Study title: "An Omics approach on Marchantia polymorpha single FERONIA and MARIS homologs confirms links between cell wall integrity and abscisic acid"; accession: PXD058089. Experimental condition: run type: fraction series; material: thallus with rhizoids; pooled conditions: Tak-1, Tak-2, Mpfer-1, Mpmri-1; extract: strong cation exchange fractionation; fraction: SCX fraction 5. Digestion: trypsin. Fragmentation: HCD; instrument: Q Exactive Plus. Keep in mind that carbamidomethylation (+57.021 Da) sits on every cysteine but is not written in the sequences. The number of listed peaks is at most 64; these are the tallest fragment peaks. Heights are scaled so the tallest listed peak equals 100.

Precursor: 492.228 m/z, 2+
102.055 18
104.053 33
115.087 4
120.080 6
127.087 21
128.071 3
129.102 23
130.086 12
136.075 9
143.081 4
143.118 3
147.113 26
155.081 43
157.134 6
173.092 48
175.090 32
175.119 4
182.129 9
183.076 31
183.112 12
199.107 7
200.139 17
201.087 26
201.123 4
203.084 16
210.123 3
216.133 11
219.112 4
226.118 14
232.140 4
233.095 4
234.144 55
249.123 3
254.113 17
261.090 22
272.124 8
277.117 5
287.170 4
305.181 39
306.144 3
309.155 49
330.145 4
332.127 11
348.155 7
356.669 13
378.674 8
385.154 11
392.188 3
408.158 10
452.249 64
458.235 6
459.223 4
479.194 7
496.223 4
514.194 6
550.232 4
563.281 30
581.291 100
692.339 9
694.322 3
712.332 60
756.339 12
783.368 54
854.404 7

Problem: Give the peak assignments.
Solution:
102.055 → a1
104.053 → imm M
115.087 → int. AA-CO
120.080 → imm F
129.102 → y1-H2O
130.086 → y1-NH3
143.081 → int. AA
147.113 → y1
173.092 → a2
175.090 → int. AM-CO
183.076 → b2-H2O
201.087 → b2
203.084 → int. AM
216.133 → y2-H2O
219.112 → int. FA
233.095 → int. ME-CO
234.144 → y2
249.123 → int. EF-CO
254.113 → b3-H2O
261.090 → int. ME
272.124 → b3
277.117 → int. EF
287.170 → y3-H2O
305.181 → y3
306.144 → int. FAS
332.127 → int. AME
348.155 → y6-NH3++
356.669 → y6++
385.154 → b4-H2O
392.188 → y7++
408.158 → int. MEF
452.249 → y4
479.194 → int. AMEF
514.194 → b5-H2O
563.281 → y5-H2O
581.291 → y5
694.322 → y6-H2O
712.332 → y6
783.368 → y7
854.404 → y8

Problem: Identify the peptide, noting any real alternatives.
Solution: EAAMEFASK [almost certain, 99%]

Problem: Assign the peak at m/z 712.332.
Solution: The peak at m/z 712.332 is the ion y6, which here means the last 6 residues (MEFASK), charge 1+.

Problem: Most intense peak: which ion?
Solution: mz=581.291; ion=y5; description=the last 5 residues (EFASK), charge 1+

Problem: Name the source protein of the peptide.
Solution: NADH dehydrogenase [ubiquinone] iron-sulfur protein 4, mitochondrial (AXG93_1865s1230, A0A176WIV5), residues 120 to 128.

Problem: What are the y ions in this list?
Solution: y1, y2, y3, y4, y5, y6, y7 and y8.